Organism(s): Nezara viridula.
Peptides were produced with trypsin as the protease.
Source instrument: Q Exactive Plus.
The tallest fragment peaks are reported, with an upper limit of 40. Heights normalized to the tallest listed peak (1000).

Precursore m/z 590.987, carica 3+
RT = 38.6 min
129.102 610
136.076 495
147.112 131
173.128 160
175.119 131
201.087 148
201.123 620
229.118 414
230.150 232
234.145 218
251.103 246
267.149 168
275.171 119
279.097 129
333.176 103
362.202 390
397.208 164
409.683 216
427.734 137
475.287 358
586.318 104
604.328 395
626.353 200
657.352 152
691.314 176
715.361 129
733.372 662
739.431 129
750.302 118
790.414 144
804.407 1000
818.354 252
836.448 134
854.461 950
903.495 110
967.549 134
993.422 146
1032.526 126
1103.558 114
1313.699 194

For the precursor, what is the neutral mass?
Subtract 1.00728 from the m/z and multiply the result by 3: 1769.939 Da.

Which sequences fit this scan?
VETKPIADIAEELGASK
P(correct): 0.99
Also possible: none

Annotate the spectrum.
y1 at 147.112 | y2 at 234.145 | y4 at 362.202 | y5 at 475.287 | y6 at 604.328 | y7 at 733.372 | y8 at 804.407 | y10 at 1032.526 | y11 at 1103.558 | y13 at 1313.699 | y13(2+) at 657.352 | y16(2+) at 836.448 | b2 at 229.118 | b7 at 739.431 | b8 at 854.461 | b8(2+) at 427.734 | b9 at 967.549 | y1-18 at 129.102 | y6-18 at 586.318 | y7-18 at 715.361 | a2 at 201.123 | int(AE) at 201.087 | int(TK) at 230.150 | int(PIAD) at 397.208

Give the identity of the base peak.
m/z 804.407 = y8; the last 8 residues (AEELGASK), charge 1+.

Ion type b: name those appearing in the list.
b2, b7, b8 and b9.

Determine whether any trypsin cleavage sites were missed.
It has none.